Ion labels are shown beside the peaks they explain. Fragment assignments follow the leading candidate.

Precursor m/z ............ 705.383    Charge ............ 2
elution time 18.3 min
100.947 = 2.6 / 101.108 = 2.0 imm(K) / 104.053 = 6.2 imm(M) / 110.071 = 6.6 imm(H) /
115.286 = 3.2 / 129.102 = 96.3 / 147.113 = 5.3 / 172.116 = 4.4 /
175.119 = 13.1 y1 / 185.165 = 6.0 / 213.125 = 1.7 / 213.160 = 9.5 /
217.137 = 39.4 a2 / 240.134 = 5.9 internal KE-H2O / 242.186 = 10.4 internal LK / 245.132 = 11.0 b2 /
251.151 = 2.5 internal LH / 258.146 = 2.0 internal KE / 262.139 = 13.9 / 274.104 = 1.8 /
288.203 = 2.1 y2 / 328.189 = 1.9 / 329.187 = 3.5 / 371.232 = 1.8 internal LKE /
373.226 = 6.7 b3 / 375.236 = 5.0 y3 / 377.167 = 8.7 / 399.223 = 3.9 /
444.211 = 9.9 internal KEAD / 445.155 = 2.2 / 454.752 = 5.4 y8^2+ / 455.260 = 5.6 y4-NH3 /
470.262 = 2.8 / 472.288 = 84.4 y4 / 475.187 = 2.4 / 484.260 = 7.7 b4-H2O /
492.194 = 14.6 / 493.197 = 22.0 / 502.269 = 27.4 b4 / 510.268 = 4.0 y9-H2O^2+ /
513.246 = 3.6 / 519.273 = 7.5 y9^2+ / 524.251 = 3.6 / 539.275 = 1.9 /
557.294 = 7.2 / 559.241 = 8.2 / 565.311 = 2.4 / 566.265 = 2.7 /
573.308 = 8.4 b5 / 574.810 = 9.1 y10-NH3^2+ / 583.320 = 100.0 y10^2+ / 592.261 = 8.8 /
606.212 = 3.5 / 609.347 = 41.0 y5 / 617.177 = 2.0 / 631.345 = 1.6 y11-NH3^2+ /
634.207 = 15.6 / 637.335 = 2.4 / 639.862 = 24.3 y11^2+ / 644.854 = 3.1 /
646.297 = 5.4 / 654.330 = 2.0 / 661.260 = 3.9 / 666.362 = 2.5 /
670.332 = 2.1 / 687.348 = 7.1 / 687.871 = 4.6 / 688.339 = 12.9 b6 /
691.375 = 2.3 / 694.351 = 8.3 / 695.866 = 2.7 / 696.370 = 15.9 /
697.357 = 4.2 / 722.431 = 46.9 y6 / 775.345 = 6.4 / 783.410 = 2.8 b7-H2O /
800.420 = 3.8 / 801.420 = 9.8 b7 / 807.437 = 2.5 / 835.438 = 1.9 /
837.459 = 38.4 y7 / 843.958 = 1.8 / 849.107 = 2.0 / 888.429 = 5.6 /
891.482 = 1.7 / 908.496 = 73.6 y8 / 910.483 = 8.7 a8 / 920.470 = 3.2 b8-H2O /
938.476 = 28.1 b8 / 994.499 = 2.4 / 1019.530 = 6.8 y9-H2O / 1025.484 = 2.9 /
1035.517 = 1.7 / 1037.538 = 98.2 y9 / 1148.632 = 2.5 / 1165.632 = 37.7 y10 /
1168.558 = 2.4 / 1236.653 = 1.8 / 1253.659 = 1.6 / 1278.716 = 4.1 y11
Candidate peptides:
1) MLKEADLHPSLR: 0.99
Modifications: none; Theoretical neutral mass: 1408.7497 Da; Cleavages seen: 11 of 11; Neutral mass: 1408.751 Da
Further peaks fit a co-eluting peptide: ASDIHIEPMENR/2 at m/z 706.34, with b3 at 274.104 | b5 at 524.251 | b6 at 637.335 | y5 at 646.297 | y6 at 775.345 | y7 at 888.429 | y8 at 1025.484

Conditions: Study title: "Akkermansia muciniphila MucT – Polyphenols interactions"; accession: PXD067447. The sample analysed here came from Akkermansia muciniphila ATCC BAA-835. Conditions of this sample: strain: MucT (ATCC BAA-835); material: cells; medium: basal medium; treatment: vehicle control; time: 21 h. Enzyme used for proteolysis: trypsin. Fragmentation: HCD; instrument: Orbitrap Exploris 480.